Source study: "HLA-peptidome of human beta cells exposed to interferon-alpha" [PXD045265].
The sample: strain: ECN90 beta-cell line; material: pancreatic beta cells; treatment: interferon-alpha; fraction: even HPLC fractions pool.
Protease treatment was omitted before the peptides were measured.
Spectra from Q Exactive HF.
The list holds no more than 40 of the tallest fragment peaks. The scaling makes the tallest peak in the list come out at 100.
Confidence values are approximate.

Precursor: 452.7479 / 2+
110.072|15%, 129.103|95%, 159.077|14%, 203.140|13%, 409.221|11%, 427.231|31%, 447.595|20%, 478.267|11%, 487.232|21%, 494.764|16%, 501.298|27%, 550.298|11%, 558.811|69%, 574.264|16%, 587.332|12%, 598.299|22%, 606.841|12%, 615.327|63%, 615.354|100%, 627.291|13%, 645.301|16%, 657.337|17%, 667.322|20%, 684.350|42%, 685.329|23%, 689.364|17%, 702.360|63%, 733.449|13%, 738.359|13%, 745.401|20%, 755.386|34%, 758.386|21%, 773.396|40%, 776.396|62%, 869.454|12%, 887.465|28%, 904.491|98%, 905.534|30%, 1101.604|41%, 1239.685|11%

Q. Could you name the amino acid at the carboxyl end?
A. Leucine or isoleucine [L/I].

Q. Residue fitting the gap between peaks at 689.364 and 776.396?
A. Delta = 87.032; match: serine (S) (residue mass 87.032).

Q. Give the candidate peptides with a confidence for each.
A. KSYVHSAL
Certainty: 0.99
Competing matches: n/a

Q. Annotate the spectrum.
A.
904.491,parent+
615.327,b5+
702.360,b6+
776.396,y7+
684.350,b6-H2O+
773.396,b7+
755.386,b7-H2O+
427.231,y4+
685.329,b6-NH3+
598.299,b5-NH3+
758.386,y7-H2O+
487.232,int. SYVH
745.401,a7+
689.364,y6+
110.072,imm H
203.140,y2+
587.332,a5+
409.221,y4-H2O+
478.267,b4+

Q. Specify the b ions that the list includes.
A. b4, b5, b6 and b7.

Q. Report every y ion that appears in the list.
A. y2, y4, y6 and y7.